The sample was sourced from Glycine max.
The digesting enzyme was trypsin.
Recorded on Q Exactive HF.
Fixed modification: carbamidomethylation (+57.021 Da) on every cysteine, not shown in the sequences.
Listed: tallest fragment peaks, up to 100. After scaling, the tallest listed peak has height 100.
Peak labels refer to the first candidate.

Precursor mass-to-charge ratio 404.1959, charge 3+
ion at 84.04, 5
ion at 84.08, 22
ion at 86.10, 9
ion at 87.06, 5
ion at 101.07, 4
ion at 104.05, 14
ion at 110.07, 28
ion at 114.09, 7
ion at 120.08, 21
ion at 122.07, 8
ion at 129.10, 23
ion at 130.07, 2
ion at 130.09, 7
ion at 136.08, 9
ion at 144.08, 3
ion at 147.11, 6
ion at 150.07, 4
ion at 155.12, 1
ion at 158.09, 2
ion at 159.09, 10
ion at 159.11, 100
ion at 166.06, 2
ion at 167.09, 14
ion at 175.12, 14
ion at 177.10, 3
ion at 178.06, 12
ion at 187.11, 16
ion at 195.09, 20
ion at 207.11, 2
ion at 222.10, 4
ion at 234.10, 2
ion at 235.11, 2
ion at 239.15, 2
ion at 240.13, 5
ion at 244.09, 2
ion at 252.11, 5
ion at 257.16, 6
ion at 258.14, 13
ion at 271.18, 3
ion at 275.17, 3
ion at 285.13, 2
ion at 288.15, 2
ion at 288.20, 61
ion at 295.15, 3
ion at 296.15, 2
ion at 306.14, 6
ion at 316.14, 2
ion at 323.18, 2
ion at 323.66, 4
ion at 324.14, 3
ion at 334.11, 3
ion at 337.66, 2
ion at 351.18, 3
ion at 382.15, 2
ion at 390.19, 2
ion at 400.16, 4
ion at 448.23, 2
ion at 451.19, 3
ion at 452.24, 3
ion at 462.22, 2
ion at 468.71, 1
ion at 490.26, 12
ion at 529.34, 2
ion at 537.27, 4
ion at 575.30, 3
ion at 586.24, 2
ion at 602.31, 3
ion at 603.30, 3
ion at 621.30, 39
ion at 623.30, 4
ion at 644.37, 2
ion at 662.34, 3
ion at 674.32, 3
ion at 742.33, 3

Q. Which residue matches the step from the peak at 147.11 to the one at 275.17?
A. Here the gap is 128.06, a match for glutamine (Q) with its residue mass of 128.06.

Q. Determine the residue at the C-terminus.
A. Residue: lysine (K).

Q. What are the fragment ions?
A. 84.04 [immonium Q-NH3]; 84.08 [immonium K-NH3]; 101.07 [immonium Q]; 110.07 [immonium H]; 120.08 [immonium F]; 129.10 [y1-H2O]; 130.09 [y1-NH3]; 147.11 [y1]; 159.09 [immonium W]; 167.09 [a2]; 195.09 [b2]; 234.10 [b3-H2O]; 252.11 [b3]; 257.16 [y2-H2O]; 258.14 [y2-NH3]; 275.17 [y2]; 323.18 [a4]; 337.66 [b6 2+]; 351.18 [b4]; 390.19 [y3]; 400.16 [internal-HFD]; 468.71 [b8 2+]; 586.24 [internal-WHFD]; 674.32 [b6]

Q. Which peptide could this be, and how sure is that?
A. {"GHGVWHFDQK": 0.99}

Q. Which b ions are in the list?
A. b2, b3, b4, b6 and b8.

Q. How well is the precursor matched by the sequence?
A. With a calculated m/z of 404.1966, the error comes to -1.7 ppm.